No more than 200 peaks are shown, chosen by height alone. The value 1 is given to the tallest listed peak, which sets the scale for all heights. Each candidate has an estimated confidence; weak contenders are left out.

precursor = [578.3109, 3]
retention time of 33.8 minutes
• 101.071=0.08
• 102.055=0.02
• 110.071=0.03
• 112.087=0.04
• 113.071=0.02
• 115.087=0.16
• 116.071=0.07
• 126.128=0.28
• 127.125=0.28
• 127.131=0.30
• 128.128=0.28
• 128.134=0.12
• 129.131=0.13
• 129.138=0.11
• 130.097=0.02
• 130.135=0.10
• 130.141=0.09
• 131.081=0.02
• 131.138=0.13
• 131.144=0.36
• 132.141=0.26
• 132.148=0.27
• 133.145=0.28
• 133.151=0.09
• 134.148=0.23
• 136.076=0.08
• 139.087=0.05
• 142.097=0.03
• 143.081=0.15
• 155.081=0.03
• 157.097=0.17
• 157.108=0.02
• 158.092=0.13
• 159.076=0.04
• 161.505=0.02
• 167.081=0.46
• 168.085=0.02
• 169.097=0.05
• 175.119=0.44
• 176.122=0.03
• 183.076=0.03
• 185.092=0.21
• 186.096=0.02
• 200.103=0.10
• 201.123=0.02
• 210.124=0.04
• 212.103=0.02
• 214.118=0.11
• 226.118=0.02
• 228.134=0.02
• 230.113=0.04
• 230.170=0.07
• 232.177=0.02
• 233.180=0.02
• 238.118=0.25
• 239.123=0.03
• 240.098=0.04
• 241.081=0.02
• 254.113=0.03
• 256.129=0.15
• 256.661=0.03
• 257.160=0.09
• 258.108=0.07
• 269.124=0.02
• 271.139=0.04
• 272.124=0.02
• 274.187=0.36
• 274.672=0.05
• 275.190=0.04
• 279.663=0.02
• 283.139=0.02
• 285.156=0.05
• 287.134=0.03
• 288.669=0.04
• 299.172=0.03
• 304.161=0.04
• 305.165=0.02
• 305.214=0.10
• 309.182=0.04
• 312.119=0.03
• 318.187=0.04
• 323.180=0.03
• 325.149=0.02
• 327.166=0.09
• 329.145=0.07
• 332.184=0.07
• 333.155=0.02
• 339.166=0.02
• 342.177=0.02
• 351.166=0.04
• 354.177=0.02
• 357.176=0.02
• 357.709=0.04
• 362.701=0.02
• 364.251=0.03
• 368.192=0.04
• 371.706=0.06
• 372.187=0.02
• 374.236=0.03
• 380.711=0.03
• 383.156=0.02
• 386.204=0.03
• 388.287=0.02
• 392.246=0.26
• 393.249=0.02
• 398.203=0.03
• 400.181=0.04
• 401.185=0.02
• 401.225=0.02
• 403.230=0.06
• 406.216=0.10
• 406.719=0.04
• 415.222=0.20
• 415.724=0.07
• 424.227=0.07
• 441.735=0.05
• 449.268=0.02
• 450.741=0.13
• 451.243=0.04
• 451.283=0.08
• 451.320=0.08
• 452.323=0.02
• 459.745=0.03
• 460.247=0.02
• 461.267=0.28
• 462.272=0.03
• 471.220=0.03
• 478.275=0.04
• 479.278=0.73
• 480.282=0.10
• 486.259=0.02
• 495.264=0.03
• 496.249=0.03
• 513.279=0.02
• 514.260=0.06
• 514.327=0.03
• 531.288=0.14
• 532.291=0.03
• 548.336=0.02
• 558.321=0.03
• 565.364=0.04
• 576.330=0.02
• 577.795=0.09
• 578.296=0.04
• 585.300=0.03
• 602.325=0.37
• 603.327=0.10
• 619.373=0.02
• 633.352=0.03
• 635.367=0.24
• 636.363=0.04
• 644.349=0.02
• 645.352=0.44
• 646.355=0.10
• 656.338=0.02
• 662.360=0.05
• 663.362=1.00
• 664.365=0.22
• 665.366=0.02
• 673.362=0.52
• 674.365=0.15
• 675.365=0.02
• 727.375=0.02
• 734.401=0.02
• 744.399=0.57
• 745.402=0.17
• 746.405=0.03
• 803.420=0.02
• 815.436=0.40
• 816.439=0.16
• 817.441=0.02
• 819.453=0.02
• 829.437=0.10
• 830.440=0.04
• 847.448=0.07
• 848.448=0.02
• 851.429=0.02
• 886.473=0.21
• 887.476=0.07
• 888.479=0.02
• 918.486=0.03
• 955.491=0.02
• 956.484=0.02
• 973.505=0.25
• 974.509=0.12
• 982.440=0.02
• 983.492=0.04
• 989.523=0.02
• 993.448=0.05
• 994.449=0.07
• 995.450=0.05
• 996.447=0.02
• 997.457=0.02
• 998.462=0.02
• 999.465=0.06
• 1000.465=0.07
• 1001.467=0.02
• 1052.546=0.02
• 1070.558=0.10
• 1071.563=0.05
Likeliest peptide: (tmtpro)-SSPSPSAAAAAQEVR (confidence 0.99)
Specificity: one end was not made by the enzyme
Order not fixed by the main ion series: none
Fragment annotation: 175.119 [y1+]; 274.187 [y2+]; 403.230 [y3+]; 531.288 [y4+]; 602.325 [y5+]; 673.362 [y6+]; 744.399 [y7+]; 815.436 [y8+]; 886.473 [y9+]; 973.505 [y10+]; 1070.558 [y11+]; 392.246 [b1+]; 479.278 [b2+]; 576.330 [b3+]; 663.362 [b4+]; 847.448 [b6+]; 918.486 [b7+]; 989.523 [b8+]; 157.108 [y1-H2O+]; 158.092 [y1-NH3+]; 257.160 [y2-NH3+]; 386.204 [y3-NH3+]; 513.279 [y4-H2O+]; 514.260 [y4-NH3+]; 585.300 [y5-NH3+]; 656.338 [y6-NH3+]; 727.375 [y7-NH3+]; 955.491 [y10-H2O+]; 1052.546 [y11-H2O+]; 461.267 [b2-H2O+]; 558.321 [b3-H2O+]; 645.352 [b4-H2O+]; 829.437 [b6-H2O+]; 364.251 [a1+]; 451.283 [a2+]; 548.336 [a3+]; 635.367 [a4+]; 819.453 [a6+]; 115.087 [int(AA-CO)]; 131.081 [int(SA-CO)]; 143.081 [int(AA)]; 157.097 [int(SP-CO)]; 159.076 [int(SA)]; 167.081 [int(SP-H2O)]; 185.092 [int(SP)]; 200.103 [int(AQ)]; 212.103 [int(SAA-H2O)]; 214.118 [int(AAA)]; 230.113 [int(SAA)]; 238.118 [int(PSA-H2O)]; 240.098 [int(QE-H2O)]; 254.113 [int(SPS-H2O)]; 256.129 [int(PSA)]; 258.108 [int(QE)]; 271.139 [int(AAQ)]; 272.124 [int(SPS)]; 285.156 [int(AAAA)]; 327.166 [int(PSAA)]; 329.145 [int(AQE)]; 339.166 [int(QEV-H2O)]; 342.177 [int(AAAQ)]; 357.176 [int(QEV)]; 398.203 [int(PSAAA)]; 400.181 [int(AAQE)]; 101.071 [Q immonium]; 102.055 [E immonium]; 112.087 [R-NH3 immonium]; 305.214 [intact tag]; 126.128 [reporter ion]; 127.125 [reporter ion]; 127.131 [reporter ion]; 128.128 [reporter ion]; 128.134 [reporter ion]; 129.131 [reporter ion]; 129.138 [reporter ion]; 130.135 [reporter ion]; 130.141 [reporter ion]; 131.138 [reporter ion]; 131.144 [reporter ion]; 132.141 [reporter ion]; 132.148 [reporter ion]; 133.145 [reporter ion]; 133.151 [reporter ion]; 134.148 [reporter ion]; 168.085 [int(SP-H2O) iso1]; 176.122 [y1+ iso1]; 186.096 [int(SP) iso1]; 239.123 [int(PSA-H2O) iso1]; 275.190 [y2+ iso1]; 393.249 [b1+ iso1]; 401.185 [int(AAQE) iso1]; 462.272 [b2-H2O+ iso1]; 480.282 [b2+ iso1]; 532.291 [y4+ iso1]; 603.327 [y5+ iso1]; 646.355 [b4-H2O+ iso1]; 664.365 [b4+ iso1]; 665.366 [b4+ iso2]; 674.365 [y6+ iso1]; 675.365 [y6+ iso2]; 745.402 [y7+ iso1]; 746.405 [y7+ iso2]; 816.439 [y8+ iso1]; 817.441 [y8+ iso2]; 830.440 [b6-H2O+ iso1]; 848.448 [b6+ iso1]; 887.476 [y9+ iso1]; 888.479 [y9+ iso2]; 974.509 [y10+ iso1]; 1071.563 [y11+ iso1]

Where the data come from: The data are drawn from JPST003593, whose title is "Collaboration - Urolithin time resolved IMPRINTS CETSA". Organism: Homo sapiens. The enzyme used for digestion was trypsin. The fragmentation method was HCD, and the measurements were made on Q Exactive.